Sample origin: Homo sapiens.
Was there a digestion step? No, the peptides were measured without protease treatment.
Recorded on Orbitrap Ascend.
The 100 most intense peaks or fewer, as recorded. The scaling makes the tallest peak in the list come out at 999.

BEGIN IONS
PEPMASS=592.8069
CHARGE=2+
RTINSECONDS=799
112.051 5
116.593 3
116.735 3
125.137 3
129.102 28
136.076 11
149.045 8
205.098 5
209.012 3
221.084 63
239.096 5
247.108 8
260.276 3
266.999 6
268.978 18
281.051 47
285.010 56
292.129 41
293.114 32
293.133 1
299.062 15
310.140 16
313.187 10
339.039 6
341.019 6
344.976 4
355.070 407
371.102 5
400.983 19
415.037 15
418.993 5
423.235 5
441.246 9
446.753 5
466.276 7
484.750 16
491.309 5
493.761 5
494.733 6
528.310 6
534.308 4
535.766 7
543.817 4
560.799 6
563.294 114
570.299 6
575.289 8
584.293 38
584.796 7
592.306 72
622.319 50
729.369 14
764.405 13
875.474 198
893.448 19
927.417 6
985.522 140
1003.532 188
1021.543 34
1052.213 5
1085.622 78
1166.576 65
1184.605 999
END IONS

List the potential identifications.
YKRDPSKQY
Posterior probability: 0.99
Other contenders: none close

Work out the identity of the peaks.
ion	m/z
y2+	310.140
y5+	622.319
y7+	893.448
y8+	1021.543
b4+	563.294
b7+	875.474
b8+	1003.532
y2-H2O+	292.129
y2-NH3+	293.114
b6-H2O+	729.369
b8-H2O+	985.522
b8-NH3++	493.761
p-NH3++	584.293
p+	1184.605
int PSK	313.187
int PSKQ	441.246
immonium Y	136.076
y2-H2O+ M+1	293.133
p-NH3++ M+1	584.796

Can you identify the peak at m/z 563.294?
m/z 563.294 is assigned as b4+, that is, the first 4 residues (YKRD), charge 1+.